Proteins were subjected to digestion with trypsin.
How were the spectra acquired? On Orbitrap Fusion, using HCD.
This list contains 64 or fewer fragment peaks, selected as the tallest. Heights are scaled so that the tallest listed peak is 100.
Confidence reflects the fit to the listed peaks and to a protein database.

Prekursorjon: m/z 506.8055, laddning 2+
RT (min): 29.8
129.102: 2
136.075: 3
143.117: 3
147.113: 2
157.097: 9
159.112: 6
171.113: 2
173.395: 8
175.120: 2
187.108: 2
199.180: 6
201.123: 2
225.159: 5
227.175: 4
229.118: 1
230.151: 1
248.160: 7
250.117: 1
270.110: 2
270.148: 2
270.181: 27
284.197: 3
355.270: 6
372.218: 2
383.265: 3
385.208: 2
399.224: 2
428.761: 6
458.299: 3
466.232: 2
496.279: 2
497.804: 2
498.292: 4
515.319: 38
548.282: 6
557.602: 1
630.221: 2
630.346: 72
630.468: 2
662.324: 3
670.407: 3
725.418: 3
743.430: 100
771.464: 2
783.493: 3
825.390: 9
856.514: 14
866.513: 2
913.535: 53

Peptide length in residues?
Residues: 10.

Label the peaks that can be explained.
y1 147.113, y2 248.160, y4 458.299, y5 515.319, y6 630.346, y7 743.430, y7++ 372.218, y8 856.514, y8++ 428.761, y9 913.535, b2 157.097, b3 270.181, b4 383.265, b5 498.292, y2-H2O 230.151, y7-H2O 725.418, a2 129.102, a4 355.270, prec-H2O++ 497.804, int GI-CO 143.117, int GI 171.113, int IL-CO 199.180, int LD-CO 201.123, int IL 227.175, int LD 229.118, int DGP 270.110, int GIL 284.197, int GILD 399.224

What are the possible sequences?
VGILDGPITK
Match confidence: high
Next best: none close

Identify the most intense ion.
Ion: y7. m/z: 743.430. Corresponds to the last 7 residues (LDGPITK), charge 1+.

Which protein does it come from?
RNA polymerase-associated protein RapA (rapA, A0A0D8FVN3), residues 23 to 32.

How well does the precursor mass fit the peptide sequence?
The m/z should be 506.8055 in theory, so the error is 0.0 ppm.